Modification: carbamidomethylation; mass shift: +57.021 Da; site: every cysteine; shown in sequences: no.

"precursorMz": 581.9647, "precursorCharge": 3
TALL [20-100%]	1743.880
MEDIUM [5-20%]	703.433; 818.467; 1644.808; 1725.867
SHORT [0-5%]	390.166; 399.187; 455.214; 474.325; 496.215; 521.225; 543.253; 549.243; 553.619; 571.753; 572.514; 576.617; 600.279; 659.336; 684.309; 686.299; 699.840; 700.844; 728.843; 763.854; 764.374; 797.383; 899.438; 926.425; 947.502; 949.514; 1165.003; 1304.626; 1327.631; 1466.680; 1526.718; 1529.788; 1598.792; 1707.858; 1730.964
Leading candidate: VDGHSSK[hydroxyisobutyryl]EDTQTLLK (probable)
PTMs: hydroxyisobutyrylation on K7
Chemical formula: C73H122N20O29
Calculated mass: 1742.8687 Da
Explained intensity: 69%
Backbone bonds with an ion: 9 of 14
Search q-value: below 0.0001
Taxon: Mus musculus
Measured neutral mass: 1742.872 Da
Order not fixed by the main ion series: G3-S5, S6-K7, L13-K15
Fragment assignments: parent = 1743.880, y14 = 1644.808, y7 = 818.467, y6 = 703.433, y13 = 1529.788, b13-18 = 1466.680, y4 = 474.325, b8 = 926.425, y8 = 947.502, b7 = 797.383, b10^2 = 571.753, b9^2 = 521.225, b12^2 = 686.299, b7^2 = 399.187, b5 = 496.215, y11-18^2 = 659.336

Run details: The sample is from Mus musculus. The protein sample was treated with trypsin for digestion. What were the spectra measured on? timsTOF Pro. Charge deconvolution was applied to those fragments whose charge was readable.